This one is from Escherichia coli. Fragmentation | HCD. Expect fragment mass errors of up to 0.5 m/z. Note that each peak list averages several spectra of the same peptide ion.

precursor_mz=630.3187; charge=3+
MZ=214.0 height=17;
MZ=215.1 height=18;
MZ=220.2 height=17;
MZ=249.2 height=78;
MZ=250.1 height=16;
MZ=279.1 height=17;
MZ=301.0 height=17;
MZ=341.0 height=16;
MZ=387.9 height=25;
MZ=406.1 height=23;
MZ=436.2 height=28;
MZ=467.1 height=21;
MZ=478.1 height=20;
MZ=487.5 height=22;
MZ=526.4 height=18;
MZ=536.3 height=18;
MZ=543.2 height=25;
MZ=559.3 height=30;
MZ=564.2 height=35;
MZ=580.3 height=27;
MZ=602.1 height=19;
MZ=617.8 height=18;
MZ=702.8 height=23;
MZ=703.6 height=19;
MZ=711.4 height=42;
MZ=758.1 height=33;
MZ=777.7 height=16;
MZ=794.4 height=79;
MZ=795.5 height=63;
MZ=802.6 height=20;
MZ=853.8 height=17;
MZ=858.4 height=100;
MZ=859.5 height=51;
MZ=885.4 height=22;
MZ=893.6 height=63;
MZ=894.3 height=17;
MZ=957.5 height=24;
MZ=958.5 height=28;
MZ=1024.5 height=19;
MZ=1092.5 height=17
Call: YIEIWNIVFM(+15.99)QFNR 90%
Elemental formula: C90H129N21O22S | Calculated mass: 1887.9342 Da | Bonds covered: 6 of 13 | Source protein: Alanine--tRNA ligase (alaS, P00957) | Species: Escherichia coli
Marked peaks: [(249.2, "a(2)"), (406.1, "b(3)"), (436.2, "y(3)"), (467.1, "b(7)(2+)"), (564.2, "y(4)"), (711.4, "y(5)"), (858.4, "y(6)"), (859.5, "y(6) iso1"), (957.5, "y(7)")]